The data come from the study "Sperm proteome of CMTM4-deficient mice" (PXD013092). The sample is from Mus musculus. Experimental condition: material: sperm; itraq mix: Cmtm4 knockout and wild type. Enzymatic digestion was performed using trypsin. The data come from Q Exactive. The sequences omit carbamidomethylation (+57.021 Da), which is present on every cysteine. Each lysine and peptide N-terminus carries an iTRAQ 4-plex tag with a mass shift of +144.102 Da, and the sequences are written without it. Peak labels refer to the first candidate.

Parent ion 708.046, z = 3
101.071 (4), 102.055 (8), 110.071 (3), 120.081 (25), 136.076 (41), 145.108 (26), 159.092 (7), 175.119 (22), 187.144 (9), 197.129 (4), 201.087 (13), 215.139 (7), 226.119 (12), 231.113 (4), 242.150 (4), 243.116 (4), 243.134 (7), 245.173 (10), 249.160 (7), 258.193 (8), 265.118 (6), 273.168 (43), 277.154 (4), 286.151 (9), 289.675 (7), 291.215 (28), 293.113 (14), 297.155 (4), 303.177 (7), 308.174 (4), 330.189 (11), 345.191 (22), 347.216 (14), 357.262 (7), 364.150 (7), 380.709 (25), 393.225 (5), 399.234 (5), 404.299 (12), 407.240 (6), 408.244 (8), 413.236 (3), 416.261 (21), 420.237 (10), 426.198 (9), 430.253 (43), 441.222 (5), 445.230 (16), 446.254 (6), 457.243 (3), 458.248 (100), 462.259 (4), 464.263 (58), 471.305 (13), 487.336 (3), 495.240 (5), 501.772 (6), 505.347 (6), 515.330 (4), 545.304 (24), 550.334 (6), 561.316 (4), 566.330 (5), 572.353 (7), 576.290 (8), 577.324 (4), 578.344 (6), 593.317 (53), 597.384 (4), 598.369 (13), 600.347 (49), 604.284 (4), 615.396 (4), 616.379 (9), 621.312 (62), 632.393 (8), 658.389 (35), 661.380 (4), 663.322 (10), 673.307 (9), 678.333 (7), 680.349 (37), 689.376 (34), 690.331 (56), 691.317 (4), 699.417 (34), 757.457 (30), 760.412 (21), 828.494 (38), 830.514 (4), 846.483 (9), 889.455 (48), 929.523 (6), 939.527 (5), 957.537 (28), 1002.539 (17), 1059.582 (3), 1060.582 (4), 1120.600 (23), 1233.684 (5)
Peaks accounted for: 175.12 is y1 +R | 303.18 is y2 +Q | 416.26 is y3 +I | 545.30 is y4 +E | 658.39 is y5 +L | 757.46 is y6 +V | 828.49 is y7 +A | 957.54 is y8 +E | 1120.60 is y9 +Y | 1233.68 is y10 +L | 393.23 is b2 +FT | 464.26 is b3 +A | 561.32 is b4 +P | 689.38 is b5 +Q | 760.41 is b6 +A | 889.46 is b7 +E | 1002.54 is b8 +L | 286.15 is y2-NH3 | 399.23 is y3-NH3 | 939.53 is y8-H2O | 446.25 is b3-H2O | 661.38 is a5 | 297.16 is int(APQ) | 364.15 is int(YEA) | 426.20 is int(PQAE) | 101.07 is immonium Q | 102.06 is immonium E | 120.08 is immonium F | 136.08 is immonium Y | 145.11 is intact tag
Peptide candidates: {"FTAPQAELYEAVLEIQR": 0.99}
Modifications: only the fixed ones
Calculated monoisotopic mass: 2121.1228 Da
Intensity explained: 37%
Cleavages seen: 15 of 16
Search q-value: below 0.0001
Observed mass: 2121.116 Da
Stretches of unproven order: F1-T2